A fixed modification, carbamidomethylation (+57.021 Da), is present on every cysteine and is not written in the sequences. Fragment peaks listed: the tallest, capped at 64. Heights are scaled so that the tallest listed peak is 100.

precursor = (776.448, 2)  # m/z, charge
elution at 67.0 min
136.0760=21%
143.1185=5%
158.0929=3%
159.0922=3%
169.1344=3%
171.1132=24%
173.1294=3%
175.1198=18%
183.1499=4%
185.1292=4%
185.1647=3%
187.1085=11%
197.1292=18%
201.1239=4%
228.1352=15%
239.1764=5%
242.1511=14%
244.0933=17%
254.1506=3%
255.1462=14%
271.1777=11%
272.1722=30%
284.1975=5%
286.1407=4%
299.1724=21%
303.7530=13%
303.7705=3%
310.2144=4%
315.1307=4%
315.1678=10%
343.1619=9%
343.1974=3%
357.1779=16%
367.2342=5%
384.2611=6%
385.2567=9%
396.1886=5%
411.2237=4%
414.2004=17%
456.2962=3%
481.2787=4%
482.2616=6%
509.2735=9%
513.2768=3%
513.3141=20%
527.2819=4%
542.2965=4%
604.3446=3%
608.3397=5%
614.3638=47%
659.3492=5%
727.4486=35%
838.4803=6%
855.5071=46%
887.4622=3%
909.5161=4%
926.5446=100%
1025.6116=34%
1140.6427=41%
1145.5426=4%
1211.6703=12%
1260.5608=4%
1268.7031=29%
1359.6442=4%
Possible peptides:
1. LGLGADVAQITGALPR: firm
PTMs: none
Elemental formula: C68H118N20O21
Theoretical neutral mass: 1550.8780 Da
Cleavages seen: 14 of 15
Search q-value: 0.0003
Ions assigned:
m/z 143.1185: a2
m/z 158.0929: y1-NH3
m/z 171.1132: b2
m/z 175.1198: y1
m/z 185.1292: int AL
m/z 228.1352: int GLG
m/z 242.1511: int QI
m/z 244.0933: int GAD
m/z 255.1462: y2-NH3
m/z 272.1722: y2
m/z 284.1975: b3
m/z 286.1407: int ADV
m/z 299.1724: int VAQ
m/z 343.1619: int GADV
m/z 343.1974: int QIT
m/z 357.1779: int LGAD
m/z 385.2567: y3
m/z 414.2004: int DVAQ
m/z 456.2962: y4
m/z 509.2735: b6-H2O
m/z 513.3141: y5
m/z 527.2819: b6
m/z 608.3397: b7-H2O
m/z 614.3638: y6
m/z 727.4486: y7
m/z 838.4803: y8-NH3
m/z 855.5071: y8
m/z 909.5161: y9-NH3
m/z 926.5446: y9
m/z 1025.6116: y10
m/z 1140.6427: y11
m/z 1211.6703: y12
m/z 1268.7031: y13

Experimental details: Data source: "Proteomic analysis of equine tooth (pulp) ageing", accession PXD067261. The biological source of the sample is Equus caballus. The sample: material: dental pulp of cheek tooth; extract: guanidine hydrochloride extract. Protein digestion was performed with trypsin. Instrument = Q Exactive HF.